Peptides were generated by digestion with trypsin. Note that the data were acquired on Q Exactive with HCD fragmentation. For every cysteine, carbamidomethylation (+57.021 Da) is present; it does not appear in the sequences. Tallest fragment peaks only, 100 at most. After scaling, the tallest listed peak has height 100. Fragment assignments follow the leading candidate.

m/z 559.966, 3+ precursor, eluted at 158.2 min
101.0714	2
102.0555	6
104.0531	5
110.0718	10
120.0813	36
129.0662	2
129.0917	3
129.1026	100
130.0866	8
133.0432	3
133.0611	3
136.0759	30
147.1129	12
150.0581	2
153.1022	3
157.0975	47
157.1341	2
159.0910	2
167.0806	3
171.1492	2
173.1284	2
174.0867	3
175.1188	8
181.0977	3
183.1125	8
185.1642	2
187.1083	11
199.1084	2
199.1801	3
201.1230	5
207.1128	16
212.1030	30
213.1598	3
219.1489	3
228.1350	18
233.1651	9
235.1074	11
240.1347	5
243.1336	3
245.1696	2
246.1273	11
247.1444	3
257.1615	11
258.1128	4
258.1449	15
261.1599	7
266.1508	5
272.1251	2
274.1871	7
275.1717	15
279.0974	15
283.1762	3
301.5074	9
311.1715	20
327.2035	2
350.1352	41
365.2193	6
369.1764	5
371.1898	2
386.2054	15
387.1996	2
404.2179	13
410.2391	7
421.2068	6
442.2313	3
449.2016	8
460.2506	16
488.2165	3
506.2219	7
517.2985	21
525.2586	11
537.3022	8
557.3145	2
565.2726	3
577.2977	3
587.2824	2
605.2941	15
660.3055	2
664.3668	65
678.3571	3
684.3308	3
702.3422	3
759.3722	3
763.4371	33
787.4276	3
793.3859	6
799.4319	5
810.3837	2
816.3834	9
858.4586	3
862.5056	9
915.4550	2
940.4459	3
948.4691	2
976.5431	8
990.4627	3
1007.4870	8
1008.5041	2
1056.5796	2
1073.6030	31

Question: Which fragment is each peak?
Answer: y_1 = 147.11; y_2 = 275.17; y_3 = 404.22; y_4 = 517.30; y_5 = 664.37; y_6 = 763.44; y_7 = 862.51; y_8 = 976.54; y_9 = 1073.60; y_9^2 = 537.30; b_2 = 157.10; b_3 = 228.14; b_5 = 506.22; b_6 = 605.29; b_7 = 702.34; b_8 = 816.38; b_9 = 915.46; y_1-NH3 = 130.09; y_2-H2O = 257.16; y_2-NH3 = 258.14; y_3-H2O = 386.21; y_9-NH3 = 1056.58; b_5-H2O = 488.22; b_6-H2O = 587.28; b_7-H2O = 684.33; a_2 = 129.10; a_6 = 577.30; internal-AY-CO = 207.11; internal-PN = 212.10; internal-VF-CO = 219.15; internal-FL-CO = 233.17; internal-AY = 235.11; internal-LE = 243.13; internal-VF = 247.14; internal-FL = 261.16; internal-YD = 279.10; internal-VPN = 311.17; internal-AYD = 350.14; internal-LEQ = 371.19; internal-VPNV = 410.24; internal-VAYD = 449.20; immonium Q = 101.07; immonium E = 102.06; immonium F = 120.08; immonium Y = 136.08

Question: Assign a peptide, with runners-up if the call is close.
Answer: GVAYDVPNVVFLEQK
Probability correct: 99%

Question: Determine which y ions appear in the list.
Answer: y1, y2, y3, y4, y5, y6, y7, y8 and y9.

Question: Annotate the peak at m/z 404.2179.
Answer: m/z 404.2179 = y_3; the last 3 residues (EQK), charge 1+.